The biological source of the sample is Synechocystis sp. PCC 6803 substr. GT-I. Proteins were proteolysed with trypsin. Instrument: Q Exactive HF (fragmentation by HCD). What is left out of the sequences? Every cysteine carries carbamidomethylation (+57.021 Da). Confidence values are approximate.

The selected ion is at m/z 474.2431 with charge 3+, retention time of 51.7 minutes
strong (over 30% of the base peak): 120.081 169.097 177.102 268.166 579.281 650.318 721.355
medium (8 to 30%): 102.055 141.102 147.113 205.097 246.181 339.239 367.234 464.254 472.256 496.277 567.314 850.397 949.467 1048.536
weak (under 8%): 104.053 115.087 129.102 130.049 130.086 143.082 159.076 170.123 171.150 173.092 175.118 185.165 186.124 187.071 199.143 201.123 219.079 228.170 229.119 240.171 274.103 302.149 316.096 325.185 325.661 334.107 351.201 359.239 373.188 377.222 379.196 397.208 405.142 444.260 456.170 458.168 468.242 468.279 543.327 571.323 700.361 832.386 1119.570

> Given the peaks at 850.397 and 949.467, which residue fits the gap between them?
Observed 99.070, residue mass 99.068, matched to valine (V).

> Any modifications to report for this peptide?
None.

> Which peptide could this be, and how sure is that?
- GFPAVVEAADSMVK (confidence 99%)

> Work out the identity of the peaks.
147.113 y1 | 246.181 y2 | 377.222 y3 | 464.254 y4 | 579.281 y5 | 650.318 y6 | 325.661 y6++ | 721.355 y7 | 850.397 y8 | 949.467 y9 | 1048.536 y10 | 1119.570 y11 | 205.097 b2 | 302.149 b3 | 373.188 b4 | 472.256 b5 | 571.323 b6 | 700.361 b7 | 129.102 y1-H2O | 130.086 y1-NH3 | 228.170 y2-H2O | 832.386 y8-H2O | 177.102 a2 | 444.260 a5 | 543.327 a6 | 468.242 precursor-H2O+++ | 115.087 int AA-CO | 141.102 int PA-CO | 143.082 int AA | 159.076 int AD-CO | 169.097 int PA | 171.150 int VV-CO | 187.071 int AD | 199.143 int VV | 201.123 int VE-CO | 219.079 int SM | 229.119 int VE | 268.166 int PAV | 274.103 int ADS | 316.096 int DSM-H2O | 334.107 int DSM | 367.234 int PAVV | 405.142 int ADSM | 496.277 int PAVVE | 567.314 int PAVVEA | 102.055 imm E | 104.053 imm M | 120.081 imm F

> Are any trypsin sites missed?
None were missed.

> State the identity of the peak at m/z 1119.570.
Ion y11 is the peak at m/z 1119.570: the last 11 residues (AVVEAADSMVK), charge 1+.

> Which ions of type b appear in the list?
b2, b3, b4, b5, b6 and b7.

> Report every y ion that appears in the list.
y1, y2, y3, y4, y5, y6, y7, y8, y9, y10 and y11.